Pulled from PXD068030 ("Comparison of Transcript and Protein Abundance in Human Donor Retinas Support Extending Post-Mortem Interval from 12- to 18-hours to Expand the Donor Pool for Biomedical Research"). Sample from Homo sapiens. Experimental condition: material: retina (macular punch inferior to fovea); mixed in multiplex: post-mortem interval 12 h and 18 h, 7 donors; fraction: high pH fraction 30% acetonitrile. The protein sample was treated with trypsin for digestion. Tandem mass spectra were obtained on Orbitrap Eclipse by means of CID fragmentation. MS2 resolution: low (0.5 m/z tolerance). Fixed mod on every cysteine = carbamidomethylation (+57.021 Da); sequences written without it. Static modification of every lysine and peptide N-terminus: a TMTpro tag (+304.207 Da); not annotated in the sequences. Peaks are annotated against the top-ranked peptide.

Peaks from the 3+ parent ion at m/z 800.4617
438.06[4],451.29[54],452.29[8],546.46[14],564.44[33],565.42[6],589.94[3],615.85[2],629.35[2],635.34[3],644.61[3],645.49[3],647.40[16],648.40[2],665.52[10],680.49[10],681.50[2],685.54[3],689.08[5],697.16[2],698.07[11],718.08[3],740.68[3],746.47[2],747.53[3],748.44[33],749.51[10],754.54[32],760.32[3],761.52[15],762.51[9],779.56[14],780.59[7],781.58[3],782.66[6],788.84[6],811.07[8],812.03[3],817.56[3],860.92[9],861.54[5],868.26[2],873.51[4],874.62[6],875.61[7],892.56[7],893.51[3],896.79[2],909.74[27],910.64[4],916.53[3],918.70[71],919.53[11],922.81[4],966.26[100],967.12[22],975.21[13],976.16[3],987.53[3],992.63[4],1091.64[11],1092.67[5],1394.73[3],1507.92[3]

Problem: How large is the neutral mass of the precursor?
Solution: That works out to 2398.363 Da: (m/z − 1.00728) × 3.

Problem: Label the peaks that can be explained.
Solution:
y1 +K 451.29
y2 +L 564.44
y3 +T 665.52
y4 +N 779.56
y5 +I 892.56
b3 +SQD 635.34
b4 +I 748.44
b6 +PF 992.63
b7 +V 1091.64
b8++ +S 589.94
b10 +TD 1394.73
b10++ 698.07
b11 +I 1507.92
b11++ 754.54
b12++ +I 811.07
b14++ +NT 918.70
b15++ +L 975.21
y3-H2O 647.40
y4-H2O 761.52
y5-NH3 875.61
b14-H2O++ 909.74
b15-H2O++ 966.26
y2-H2O or b7++ 546.46
y1 M+1 452.29
y2 M+1 565.42
y3-H2O M+1 648.40
b4 M+1 749.51
y4 M+1 780.59
y5 M+1 893.51
b7 M+1 1092.67

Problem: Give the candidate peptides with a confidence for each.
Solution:
#1 SQDIPFVSTDIINTLK (0.99)